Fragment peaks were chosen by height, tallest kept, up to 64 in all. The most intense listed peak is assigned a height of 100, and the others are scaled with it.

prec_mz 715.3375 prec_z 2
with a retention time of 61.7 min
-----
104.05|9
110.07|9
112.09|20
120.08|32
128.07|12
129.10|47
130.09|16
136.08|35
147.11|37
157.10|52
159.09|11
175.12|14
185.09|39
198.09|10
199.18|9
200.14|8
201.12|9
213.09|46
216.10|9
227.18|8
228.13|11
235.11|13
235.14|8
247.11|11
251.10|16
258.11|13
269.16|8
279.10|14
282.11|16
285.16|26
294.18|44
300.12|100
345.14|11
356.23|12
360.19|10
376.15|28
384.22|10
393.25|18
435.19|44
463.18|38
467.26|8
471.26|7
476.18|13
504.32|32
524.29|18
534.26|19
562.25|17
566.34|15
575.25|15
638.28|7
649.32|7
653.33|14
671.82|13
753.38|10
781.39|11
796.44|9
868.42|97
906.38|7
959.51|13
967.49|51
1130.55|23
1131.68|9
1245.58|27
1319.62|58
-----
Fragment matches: 104.05 immonium M, 120.08 immonium F, 129.10 y1-H2O, 130.09 y1-NH3, 136.08 immonium Y, 147.11 y1, 157.10 a2, 185.09 b2, 198.09 SQ-H2O internal, 213.09 PD internal, 216.10 SQ internal, 251.10 DY-CO internal, 258.11 QE internal, 279.10 DY internal, 282.11 b3-H2O, 294.18 y2, 300.12 b3, 345.14 SQE internal, 376.15 PDY internal, 393.25 y3, 435.19 a4, 463.18 b4, 476.18 SQEM internal, 524.29 y4, 534.26 a5, 562.25 b5, 653.33 y5, 671.82 y11 2+, 781.39 y6, 868.42 y7, 906.38 b8, 967.49 y8, 1130.55 y9, 1245.58 y10
Top candidate: SPDYVSQEMVFK, probability 99%
Modifications: none
Formula: C64H96N14O21S
Calculated monoisotopic mass: 1428.6595 Da
Cleavages seen: 11 of 11
Taxon: Homo sapiens
Observed mass: 1428.660 Da
Stretches of unproven order: none

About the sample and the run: Biological source: Homo sapiens. The sample: material: bladder tissue; method: LC-MS/MS, Q Exactive HF. Enzyme: trypsin. Precursor fragmentation: HCD.